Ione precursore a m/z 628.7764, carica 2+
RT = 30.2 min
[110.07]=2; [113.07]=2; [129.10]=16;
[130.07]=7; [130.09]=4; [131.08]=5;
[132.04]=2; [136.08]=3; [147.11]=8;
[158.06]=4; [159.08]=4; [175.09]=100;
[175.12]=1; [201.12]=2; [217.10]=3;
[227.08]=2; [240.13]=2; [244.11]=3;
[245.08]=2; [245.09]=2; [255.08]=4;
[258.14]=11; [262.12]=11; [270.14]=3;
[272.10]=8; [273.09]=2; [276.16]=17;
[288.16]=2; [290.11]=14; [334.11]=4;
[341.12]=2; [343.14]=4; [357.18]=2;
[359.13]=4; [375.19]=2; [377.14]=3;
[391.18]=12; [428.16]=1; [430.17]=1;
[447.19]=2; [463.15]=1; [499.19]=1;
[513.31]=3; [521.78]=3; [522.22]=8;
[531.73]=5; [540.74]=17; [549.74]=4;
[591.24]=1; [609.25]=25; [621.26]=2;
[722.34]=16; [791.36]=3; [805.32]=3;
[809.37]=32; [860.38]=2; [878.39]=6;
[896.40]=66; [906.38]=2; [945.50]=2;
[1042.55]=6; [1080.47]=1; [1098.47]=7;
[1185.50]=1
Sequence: ASW(+15.99)SSLSMDEK
Est. probability: 90%
Precursor error: -0.7 ppm; Bonds covered: 10 of 10; Protein match: Cytochrome c oxidase subunit 4 isoform 1, mitochondrial (COX4I1, P13073); Measured neutral mass: 1255.538 Da; Order not shown by the fragments: none
Ion assignments: 896.40: y8, 809.37: y7, 609.25: y5, 276.16: y2, 540.74: y9-H2O^2, 722.34: y6, 129.10: y1-H2O, 290.11: internal-SW(+15.99), 391.18: y3, 262.12: internal-SW(+15.99)-CO, 258.14: y2-H2O, 522.22: y4, 272.10: internal-SW(+15.99)-H2O, 147.11: y1, 1098.47: y9, 878.39: y8-H2O, 131.08: a2, 343.14: b3-H2O, 359.13: internal-SW(+15.99)S-H2O, 130.09: y1-NH3, 159.08: b2, 334.11: internal-SMD, 549.74: y9^2, 377.14: internal-SW(+15.99)S, 270.14: internal-SSL-H2O, 791.36: y7-H2O, 288.16: internal-SSL, 447.19: internal-LSMD, 245.08: internal-DE, 375.19: internal-SSLS, 201.12: internal-SL, 1185.50: y10, 463.15: internal-SMDE, 1080.47: y9-H2O, 430.17: b4-H2O, 591.24: y5-H2O

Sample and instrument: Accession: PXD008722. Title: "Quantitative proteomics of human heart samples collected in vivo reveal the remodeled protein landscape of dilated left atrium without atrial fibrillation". Biological source: Homo sapiens. Conditions of this sample: material: right atrium biopsy; clinical group: mitral valve regurgitation; fraction: 1. Digestion: trypsin. The instrument in this experiment was Q Exactive; ions were fragmented by HCD.